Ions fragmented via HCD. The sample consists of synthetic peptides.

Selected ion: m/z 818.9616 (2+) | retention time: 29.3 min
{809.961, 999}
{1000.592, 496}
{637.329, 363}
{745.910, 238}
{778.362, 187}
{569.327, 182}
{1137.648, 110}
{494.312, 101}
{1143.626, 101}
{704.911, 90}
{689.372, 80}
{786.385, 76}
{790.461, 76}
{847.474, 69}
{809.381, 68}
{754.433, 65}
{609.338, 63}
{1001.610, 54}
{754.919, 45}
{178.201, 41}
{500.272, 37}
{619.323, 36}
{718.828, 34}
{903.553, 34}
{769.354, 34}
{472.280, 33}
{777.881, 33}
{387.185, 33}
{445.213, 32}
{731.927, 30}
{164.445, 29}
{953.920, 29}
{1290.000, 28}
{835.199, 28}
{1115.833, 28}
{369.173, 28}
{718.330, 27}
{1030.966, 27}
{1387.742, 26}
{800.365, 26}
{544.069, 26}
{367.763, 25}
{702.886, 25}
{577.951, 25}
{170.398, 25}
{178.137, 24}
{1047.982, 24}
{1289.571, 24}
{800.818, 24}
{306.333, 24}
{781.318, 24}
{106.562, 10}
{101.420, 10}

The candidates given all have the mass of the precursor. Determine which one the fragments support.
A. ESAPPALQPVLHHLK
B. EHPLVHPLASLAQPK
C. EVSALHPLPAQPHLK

Choice C, EVSALHPLPAQPHLK. b and y ion matches: 3 for A, 2 for B and 15 for C.

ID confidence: 99%
Marked peaks: 494.312 (y4), 790.461 (y7), 903.553 (y8), 1000.592 (y9), 1137.648 (y10), 569.327 (y10^2), 704.911 (y13^2), 754.433 (y14^2), 387.185 (b4), 500.272 (b5), 637.329 (b6), 847.474 (b8), 1143.626 (b11), 689.372 (b13^2), 745.910 (b14^2), 369.173 (b4-H2O), 619.323 (b6-H2O), 472.280 (a5), 609.338 (a6), 809.961 (precursor-H2O^2)